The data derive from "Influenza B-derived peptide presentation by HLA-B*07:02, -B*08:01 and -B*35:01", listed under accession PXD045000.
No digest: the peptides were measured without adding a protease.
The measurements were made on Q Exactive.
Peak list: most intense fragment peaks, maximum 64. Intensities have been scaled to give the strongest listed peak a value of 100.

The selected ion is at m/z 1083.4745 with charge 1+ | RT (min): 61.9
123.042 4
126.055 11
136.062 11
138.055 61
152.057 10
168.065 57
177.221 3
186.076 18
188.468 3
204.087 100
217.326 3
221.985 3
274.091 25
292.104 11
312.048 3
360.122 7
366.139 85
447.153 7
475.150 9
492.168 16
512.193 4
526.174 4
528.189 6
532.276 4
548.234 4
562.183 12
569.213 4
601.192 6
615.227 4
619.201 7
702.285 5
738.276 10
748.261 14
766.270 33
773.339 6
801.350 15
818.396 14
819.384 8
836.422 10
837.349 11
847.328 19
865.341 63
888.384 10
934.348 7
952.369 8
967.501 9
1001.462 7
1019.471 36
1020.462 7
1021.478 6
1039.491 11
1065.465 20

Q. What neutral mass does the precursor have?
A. 1082.467 Da = 1 × (m/z − 1.00728).

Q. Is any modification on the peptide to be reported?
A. Yes, record oxidation on M3.

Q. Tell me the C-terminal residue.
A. Leucine or isoleucine (L/I)

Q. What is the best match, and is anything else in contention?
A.
  SPM(ox)DDGFVSL - 99%

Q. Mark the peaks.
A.
360.122,internal-PM(ox)D
447.153,b4
475.150,internal-PM(ox)DD
562.183,b5
601.192,b6-18
619.201,b6
738.276,a7
748.261,b7-18
766.270,b7
847.328,b8-18
865.341,b8
952.369,b9
1019.471,p-64

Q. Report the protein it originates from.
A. Protein farnesyltransferase/geranylgeranyltransferase type-1 subunit alpha (FNTA, P49354), residues 49 to 58.

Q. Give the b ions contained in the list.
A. b4, b5, b6, b7, b8 and b9.

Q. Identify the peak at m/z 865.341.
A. Assignment for m/z 865.341: b8, i.e. the first 8 residues (SPMDDGFV), charge 1+.

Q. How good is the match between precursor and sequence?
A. theoretical_mz=1083.4663; error=+7.6 ppm.